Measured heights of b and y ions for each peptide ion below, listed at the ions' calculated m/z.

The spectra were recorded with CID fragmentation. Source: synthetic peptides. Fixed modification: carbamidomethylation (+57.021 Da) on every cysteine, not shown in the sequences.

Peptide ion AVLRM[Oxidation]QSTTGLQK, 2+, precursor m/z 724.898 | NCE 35
• 440.298|8 <b4>
• 445.277|15 <y4>
• 505.253|8 <y9 2+>
• 546.325|23 <y5>
• 587.816|8 <b11 2+>
• 639.845|15 <y11 2+>
• 647.372|15 <y6>
• 651.845|23 <b12 2+>
• 689.380|8 <y12 2+>
• 715.392|100 <b6>
• 903.472|8 <b8>
• 1004.519|15 <b9>
• 1061.541|8 <b10>
• 1174.625|46 <b11>
• 1302.683|15 <b12>

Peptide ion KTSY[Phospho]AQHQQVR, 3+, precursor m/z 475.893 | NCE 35
• 175.119|5 <y1>
• 230.150|3 <b2>
• 265.656|2 <y4 2+>
• 274.187|4 <y2>
• 316.128|2 <b5 2+>
• 334.185|5 <y5 2+>
• 380.157|5 <b6 2+>
• 398.215|100 <y6 2+>
• 402.246|6 <y3>
• 433.733|13 <y7 2+>
• 512.716|4 <b8 2+>
• 530.305|17 <y4>
• 576.745|6 <b9 2+>
• 598.764|28 <y9 2+>
• 626.280|6 <b10 2+>
• 649.288|87 <y10 2+>
• 667.363|6 <y5>
• 759.307|1 <b6>
• 795.422|2 <y6>
• 866.459|1 <y7>
• 896.366|1 <b7>

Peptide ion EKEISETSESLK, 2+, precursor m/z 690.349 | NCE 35
• 258.145|11 <b2>
• 260.197|6 <y2>
• 332.679|4 <y6 2+>
• 347.229|13 <y3>
• 358.677|7 <b6 2+>
• 387.187|20 <b3>
• 397.201|5 <y7 2+>
• 409.201|1 <b7 2+>
• 440.717|4 <y8 2+>
• 476.271|5 <y4>
• 497.259|6 <y9 2+>
• 500.271|15 <b4>
• 517.238|14 <b9 2+>
• 560.754|13 <b10 2+>
• 561.780|11 <y10 2+>
• 563.304|15 <y5>
• 587.304|23 <b5>
• 617.296|8 <b11 2+>
• 625.827|27 <y11 2+>
• 664.351|48 <y6>
• 716.346|13 <b6>
• 793.394|26 <y7>
• 817.394|6 <b7>
• 880.426|100 <y8>
• 904.426|6 <b8>
• 993.510|61 <y9>
• 1033.468|7 <b9>
• 1120.500|7 <b10>
• 1122.552|61 <y10>
• 1233.584|15 <b11>
• 1250.647|4 <y11>

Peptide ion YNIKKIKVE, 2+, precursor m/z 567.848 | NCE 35
• 244.658|4 <y4 2+>
• 247.129|23 <y2>
• 260.150|1 <b4 2+>
• 278.114|65 <b2>
• 372.753|5 <y6 2+>
• 375.224|18 <y3>
• 380.739|2 <b6 2+>
• 391.198|17 <b3>
• 429.295|24 <y7 2+>
• 444.787|54 <b7 2+>
• 486.316|61 <y8 2+>
• 488.308|16 <y4>
• 494.321|100 <b8 2+>
• 519.293|8 <b4>
• 616.403|39 <y5>
• 647.388|10 <b5>
• 744.498|52 <y6>
• 760.472|28 <b6>
• 857.582|29 <y7>
• 888.567|27 <b7>
• 987.635|4 <b8>

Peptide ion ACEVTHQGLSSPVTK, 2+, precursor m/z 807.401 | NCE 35
• 248.160|9 <y2>
• 347.229|3 <y3>
• 361.118|22 <b3>
• 444.282|51 <y4>
• 458.759|3 <y9 2+>
• 460.186|9 <b4>
• 527.288|15 <y10 2+>
• 531.314|22 <y5>
• 542.248|1 <b10 2+>
• 561.234|10 <b5>
• 577.812|15 <y11 2+>
• 618.346|59 <y6>
• 627.346|19 <y12 2+>
• 634.290|6 <b12 2+>
• 683.825|4 <b13 2+>
• 691.867|38 <y13 2+>
• 698.293|37 <b6>
• 731.430|13 <y7>
• 734.348|29 <b14 2+>
• 771.883|28 <y14 2+>
• 788.451|100 <y8>
• 826.351|51 <b7>
• 883.373|12 <b8>
• 916.510|51 <y9>
• 996.457|56 <b9>
• 1053.569|97 <y10>
• 1083.489|18 <b10>
• 1154.616|99 <y11>
• 1170.521|34 <b11>
• 1253.685|16 <y12>
• 1366.642|34 <b13>
• 1382.727|7 <y13>
• 1467.690|12 <b14>

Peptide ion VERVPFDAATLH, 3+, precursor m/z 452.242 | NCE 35
• 185.608|1 <y3 2+>
• 229.118|19 <b2>
• 242.648|3 <b4 2+>
• 256.645|21 <y5 2+>
• 291.174|52 <b5 2+>
• 314.158|10 <y6 2+>
• 364.708|54 <b6 2+>
• 370.208|33 <y3>
• 385.219|9 <b3>
• 422.222|91 <b7 2+>
• 436.219|42 <y8 2+>
• 441.246|72 <y4>
• 457.740|12 <b8 2+>
• 484.288|49 <b4>
• 485.753|3 <y9 2+>
• 493.259|30 <b9 2+>
• 512.283|76 <y5>
• 543.783|1 <b10 2+>
• 563.804|78 <y10 2+>
• 581.341|3 <b5>
• 600.325|3 <b11 2+>
• 627.310|88 <y6>
• 628.325|100 <y11 2+>
• 728.409|24 <b6>
• 774.378|7 <y7>
• 843.436|10 <b7>
• 871.431|6 <y8>

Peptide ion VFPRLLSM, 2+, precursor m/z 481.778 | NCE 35
• 150.058|3 <y1>
• 237.090|14 <y2>
• 247.144|30 <b2>
• 350.174|2 <y3>
• 358.710|36 <y6 2+>
• 363.737|1 <b6 2+>
• 407.253|10 <b7 2+>
• 432.244|3 <y7 2+>
• 463.258|3 <y4>
• 500.298|3 <b4>
• 613.382|1 <b5>
• 716.412|100 <y6>
• 726.466|22 <b6>
• 813.498|7 <b7>

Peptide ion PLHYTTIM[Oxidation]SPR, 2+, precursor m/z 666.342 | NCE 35
• 272.172|1 <y2>
• 348.203|13 <b3>
• 357.184|1 <b6 2+>
• 359.204|5 <y3>
• 413.727|1 <b7 2+>
• 492.745|2 <y8 2+>
• 506.239|7 <y4>
• 511.266|12 <b4>
• 530.760|3 <b9 2+>
• 561.274|100 <y9 2+>
• 579.287|3 <b10 2+>
• 612.314|11 <b5>
• 617.816|10 <y10 2+>
• 619.323|9 <y5>
• 713.362|3 <b6>
• 720.371|12 <y6>
• 821.419|38 <y7>
• 826.446|4 <b7>
• 973.481|5 <b8>
• 984.482|39 <y8>
• 1060.513|2 <b9>
• 1121.541|7 <y9>
• 1157.566|2 <b10>
• 1234.625|1 <y10>